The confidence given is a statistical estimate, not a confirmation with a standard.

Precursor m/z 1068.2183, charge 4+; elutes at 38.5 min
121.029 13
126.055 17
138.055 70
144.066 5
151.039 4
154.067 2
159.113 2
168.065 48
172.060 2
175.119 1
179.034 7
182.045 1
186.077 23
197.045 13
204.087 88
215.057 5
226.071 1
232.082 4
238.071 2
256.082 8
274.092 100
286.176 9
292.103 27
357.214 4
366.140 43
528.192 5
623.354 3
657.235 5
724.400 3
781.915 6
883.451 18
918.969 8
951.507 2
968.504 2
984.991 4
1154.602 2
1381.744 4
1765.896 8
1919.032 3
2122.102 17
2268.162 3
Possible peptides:
- SVVAPATDGGLN[Glycan:HexNAc4Hex5Fuc1NeuAc2]LTSTFLR - fairly high, 90%
PTMs: an N-glycan of composition HexNAc4Hex5Fuc1NeuAc2 on N12
Molecular formula: C174H285N29O93
Backbone bonds with an ion: 6 of 18
Observed mass: 4268.844 Da
Residues whose order the peaks leave open: S1-V3, P5-L11, N12-L13, S15-L18
Peak labels: y1+ 175.119 | y5+ 623.354 | y6+ 724.400 | y15++ 781.915 | b3+ 286.176 | b4+ 357.214 | b11+ 968.504 | a2+ 159.113 | oxonium HexNAc fragment 138.055 | oxonium HexNAc fragment 144.066 | oxonium HexNAc-2H2O 168.065 | oxonium HexNAc-H2O 186.077 | oxonium HexNAc 204.087 | oxonium NeuAc-H2O 274.092 | oxonium NeuAc 292.103 | oxonium HexHexNAc 366.140 | oxonium Hex2HexNAc 528.192 | oxonium HexHexNAcNeuAc 657.235 | Y0+ 1919.032 | Y1+ 2122.102 | Y1+Fuc+ 2268.162

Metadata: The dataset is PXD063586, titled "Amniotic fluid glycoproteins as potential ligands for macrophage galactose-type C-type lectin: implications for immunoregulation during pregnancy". The sample material stems from Homo sapiens. Conditions of this sample: material: amniotic fluid. Protein digestion was performed with trypsin. Acquisition was done on Orbitrap Exploris 480.